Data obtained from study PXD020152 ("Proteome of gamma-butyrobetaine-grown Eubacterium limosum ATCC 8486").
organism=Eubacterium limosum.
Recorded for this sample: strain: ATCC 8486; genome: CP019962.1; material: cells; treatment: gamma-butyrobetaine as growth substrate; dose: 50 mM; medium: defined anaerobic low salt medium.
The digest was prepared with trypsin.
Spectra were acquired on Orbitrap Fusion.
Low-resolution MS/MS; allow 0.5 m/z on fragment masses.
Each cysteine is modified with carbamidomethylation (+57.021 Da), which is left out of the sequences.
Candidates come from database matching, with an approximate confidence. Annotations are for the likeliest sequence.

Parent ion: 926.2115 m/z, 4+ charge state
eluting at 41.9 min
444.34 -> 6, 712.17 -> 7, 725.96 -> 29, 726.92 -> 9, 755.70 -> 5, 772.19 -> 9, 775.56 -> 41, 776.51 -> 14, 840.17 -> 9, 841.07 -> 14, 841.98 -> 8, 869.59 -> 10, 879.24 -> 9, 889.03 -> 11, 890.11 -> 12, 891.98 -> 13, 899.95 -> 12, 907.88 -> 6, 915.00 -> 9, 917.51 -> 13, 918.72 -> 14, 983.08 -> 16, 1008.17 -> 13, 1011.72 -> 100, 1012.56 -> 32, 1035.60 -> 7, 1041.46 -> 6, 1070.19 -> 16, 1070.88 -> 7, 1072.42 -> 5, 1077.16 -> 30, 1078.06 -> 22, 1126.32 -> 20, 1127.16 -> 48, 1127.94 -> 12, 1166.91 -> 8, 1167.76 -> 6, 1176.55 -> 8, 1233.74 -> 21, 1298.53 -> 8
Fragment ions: 772.19 (y13++), 889.03 (y15++), 917.51 (y16++), 983.08 (y17++), 1011.72 (y18++), 1077.16 (y19++), 1176.55 (y21++), 1008.17 (y28+++), 1070.19 (y30+++), 725.96 (b15++), 775.56 (b16++), 841.07 (b17++), 869.59 (b18++)
Candidate: AVNPISVEGQIEGGVVMGMGYALTEQYELDHGIPK
Estimated probability: 90%
Elemental formula: C163H257N41O53S2 | Theoretical neutral mass: 3700.8117 Da | Matched intensity: 48% | Observed mass: 3700.817 Da | Residues the ladder does not order: A1-I5, S6-V7, E8-G14, Y21-A22, L23-K35